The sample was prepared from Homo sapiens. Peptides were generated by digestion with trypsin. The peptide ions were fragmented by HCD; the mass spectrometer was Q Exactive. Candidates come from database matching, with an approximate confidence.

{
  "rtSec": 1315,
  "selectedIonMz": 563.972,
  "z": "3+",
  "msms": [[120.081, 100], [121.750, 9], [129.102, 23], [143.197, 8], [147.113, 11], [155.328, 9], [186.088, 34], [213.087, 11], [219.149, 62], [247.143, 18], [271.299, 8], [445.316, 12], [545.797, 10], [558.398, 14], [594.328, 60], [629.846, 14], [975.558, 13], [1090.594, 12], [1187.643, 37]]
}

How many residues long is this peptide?
Residue count: 16.

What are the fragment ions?
147.11 y1, 445.32 y4, 558.40 y5, 975.56 y9, 1090.59 y10, 545.80 y10^2+, 1187.64 y11, 594.33 y11^2+, 629.85 y12^2+, 247.14 b2, 129.10 y1-H2O, 219.15 a2, 186.09 int. AN, 213.09 int. PD, 120.08 imm. F

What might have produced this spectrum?
VFANAPDSAC(+57.02)VIGLKK [secure, 99%]